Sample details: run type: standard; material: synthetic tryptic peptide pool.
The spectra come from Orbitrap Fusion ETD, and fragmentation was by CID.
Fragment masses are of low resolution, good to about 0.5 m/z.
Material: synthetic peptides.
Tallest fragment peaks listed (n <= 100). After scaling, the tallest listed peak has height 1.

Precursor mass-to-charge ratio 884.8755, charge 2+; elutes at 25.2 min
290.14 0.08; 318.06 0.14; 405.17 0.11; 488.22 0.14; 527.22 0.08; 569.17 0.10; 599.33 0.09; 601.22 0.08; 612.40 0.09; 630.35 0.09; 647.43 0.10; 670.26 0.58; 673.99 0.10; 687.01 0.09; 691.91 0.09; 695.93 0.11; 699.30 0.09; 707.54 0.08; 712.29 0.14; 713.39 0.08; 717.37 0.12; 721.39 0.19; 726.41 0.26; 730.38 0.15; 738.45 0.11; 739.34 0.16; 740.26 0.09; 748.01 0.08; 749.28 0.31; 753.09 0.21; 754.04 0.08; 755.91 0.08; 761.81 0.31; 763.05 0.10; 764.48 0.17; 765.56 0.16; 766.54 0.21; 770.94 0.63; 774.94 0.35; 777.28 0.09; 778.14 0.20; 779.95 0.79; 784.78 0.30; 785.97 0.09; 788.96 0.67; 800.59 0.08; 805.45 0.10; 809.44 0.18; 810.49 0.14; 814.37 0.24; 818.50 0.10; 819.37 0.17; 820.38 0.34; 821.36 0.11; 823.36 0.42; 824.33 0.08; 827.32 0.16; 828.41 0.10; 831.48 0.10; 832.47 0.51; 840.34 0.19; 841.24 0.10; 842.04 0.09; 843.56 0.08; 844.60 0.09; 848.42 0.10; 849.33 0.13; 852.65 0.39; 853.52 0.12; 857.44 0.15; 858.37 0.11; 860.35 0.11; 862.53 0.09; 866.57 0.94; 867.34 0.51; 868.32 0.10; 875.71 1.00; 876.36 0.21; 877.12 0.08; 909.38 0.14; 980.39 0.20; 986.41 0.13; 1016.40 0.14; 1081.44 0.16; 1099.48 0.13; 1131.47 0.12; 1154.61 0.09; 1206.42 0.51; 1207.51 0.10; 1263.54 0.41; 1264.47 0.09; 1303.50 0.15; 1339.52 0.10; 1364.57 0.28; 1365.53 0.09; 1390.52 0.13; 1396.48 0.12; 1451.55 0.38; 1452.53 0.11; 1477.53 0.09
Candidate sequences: {"MWSTGPEARDGDSSVSS": "99%"}
Theoretical neutral mass: 1767.7370 Da | Error: -0.3 ppm | Matched intensity: 33% | Bonds covered: 13 of 16 | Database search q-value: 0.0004 | Specificity: one end was not made by the enzyme | Order taken from the database: P6-E7, G11-D12, V15-S16
Annotation: 290.14 is a2 | 318.06 is b2 | 405.17 is b3 | 488.22 is b4-H2O | 726.41 is y15^2 | 753.09 is y8 | 754.04 is y8 13C | 788.96 is b15^2 or b7 | 819.37 is y16^2 | 832.47 is b16^2 | 860.35 is b8 | 875.71 is precursor-H2O^2 | 909.38 is y9 | 980.39 is y10 | 1016.40 is b9 | 1131.47 is b10 | 1206.42 is y12 | 1207.51 is y12 13C | 1263.54 is y13 | 1264.47 is y13 13C | 1303.50 is b12 | 1364.57 is y14 | 1365.53 is y14 13C | 1390.52 is b13 | 1451.55 is y15 | 1452.53 is y15 13C | 1477.53 is b14